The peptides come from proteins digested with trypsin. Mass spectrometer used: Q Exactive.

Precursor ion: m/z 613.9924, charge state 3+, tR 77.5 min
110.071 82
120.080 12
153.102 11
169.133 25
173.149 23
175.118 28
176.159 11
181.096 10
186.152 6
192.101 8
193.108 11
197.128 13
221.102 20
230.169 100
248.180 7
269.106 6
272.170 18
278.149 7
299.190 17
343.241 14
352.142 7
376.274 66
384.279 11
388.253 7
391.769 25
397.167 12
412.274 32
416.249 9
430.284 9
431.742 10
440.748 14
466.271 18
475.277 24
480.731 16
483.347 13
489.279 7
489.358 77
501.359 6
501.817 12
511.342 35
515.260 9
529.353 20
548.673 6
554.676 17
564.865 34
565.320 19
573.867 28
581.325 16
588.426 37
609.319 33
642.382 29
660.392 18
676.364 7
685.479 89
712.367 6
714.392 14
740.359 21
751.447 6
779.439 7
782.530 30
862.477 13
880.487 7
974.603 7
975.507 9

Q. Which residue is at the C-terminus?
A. The residue is lysine (K).

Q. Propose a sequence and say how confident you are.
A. [TMT6plex]-S[Phospho]LVMHT[Phospho]PPVLK[TMT6plex] (prob. 99%)

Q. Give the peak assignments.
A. 110.07 [Imm-H] | 169.13 [internal PV-CO] | 197.13 [internal PV] | 230.17 [cleaved tag] | 269.11 [internal MH] | 343.24 [y4 2+] | 376.27 [y1] | 391.77 [y5 2+] | 397.17 [b1] | 412.27 [b2-H3PO4] | 480.73 [b6-H3PO4 2+] | 489.36 [y2] | 501.82 [y7-H3PO4 2+] | 511.34 [b3-H3PO4] | 581.33 [p-H3PO4 3+] | 588.43 [y3] | 609.32 [b3] | 642.38 [b4-H3PO4] | 685.48 [y4] | 712.37 [a4] | 740.36 [b4] | 779.44 [b5-H3PO4] | 782.53 [y5]

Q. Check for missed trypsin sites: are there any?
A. No site was missed.